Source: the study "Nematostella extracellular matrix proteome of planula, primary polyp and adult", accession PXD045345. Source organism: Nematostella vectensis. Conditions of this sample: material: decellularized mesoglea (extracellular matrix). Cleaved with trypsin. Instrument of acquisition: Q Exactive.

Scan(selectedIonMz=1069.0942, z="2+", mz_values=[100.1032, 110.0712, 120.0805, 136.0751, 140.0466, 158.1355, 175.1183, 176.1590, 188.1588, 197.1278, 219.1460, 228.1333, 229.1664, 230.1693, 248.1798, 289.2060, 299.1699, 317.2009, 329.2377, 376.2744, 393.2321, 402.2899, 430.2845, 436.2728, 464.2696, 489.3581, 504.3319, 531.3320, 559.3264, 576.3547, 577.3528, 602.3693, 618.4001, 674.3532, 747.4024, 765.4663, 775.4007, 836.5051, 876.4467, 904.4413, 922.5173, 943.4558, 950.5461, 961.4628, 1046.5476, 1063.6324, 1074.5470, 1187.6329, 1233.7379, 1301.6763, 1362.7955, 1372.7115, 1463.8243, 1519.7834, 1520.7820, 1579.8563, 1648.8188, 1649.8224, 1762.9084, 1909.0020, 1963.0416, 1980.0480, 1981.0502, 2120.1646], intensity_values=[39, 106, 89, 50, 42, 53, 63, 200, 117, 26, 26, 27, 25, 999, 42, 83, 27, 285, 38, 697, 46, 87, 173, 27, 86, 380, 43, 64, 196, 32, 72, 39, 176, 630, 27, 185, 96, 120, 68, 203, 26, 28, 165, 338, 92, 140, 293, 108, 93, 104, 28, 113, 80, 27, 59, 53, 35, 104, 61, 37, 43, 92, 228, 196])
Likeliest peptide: (tmt)-SLEDTEGILNAFEIK(tmt)
How sure: 99%
Molecular formula: C90[13C]8H159N19[15N]2O31 | Calculated mass: 2136.1720 Da | Precursor error: +0.9 ppm | Intensity explained: 75% | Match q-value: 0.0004 | Source protein: Rho guanine nucleotide exchange factor 7 (NEMVEDRAFT_v1g245940, A7SKW6) | Precursor neutral mass: 2136.174 Da | Order not fixed by the main ion series: none
Matched peaks: [(376.2744, "y1"), (489.3581, "y2"), (618.4001, "y3"), (765.4663, "y4"), (836.5051, "y5"), (950.5461, "y6"), (1063.6324, "y7"), (1233.7379, "y9"), (1463.8243, "y11"), (317.2009, "b1"), (430.2845, "b2"), (559.3264, "b3"), (674.3532, "b4"), (775.4007, "b5"), (904.4413, "b6"), (961.4628, "b7"), (1074.5470, "b8"), (1187.6329, "b9"), (1301.6763, "b10"), (1372.7115, "b11"), (1519.7834, "b12"), (1648.8188, "b13"), (943.4558, "b7-H2O"), (289.2060, "a1"), (402.2899, "a2"), (531.3320, "a3"), (747.4024, "a5"), (876.4467, "a6"), (1046.5476, "a8"), (228.1333, "int LN"), (299.1699, "int LNA"), (120.0805, "F immonium"), (230.1693, "whole tag")]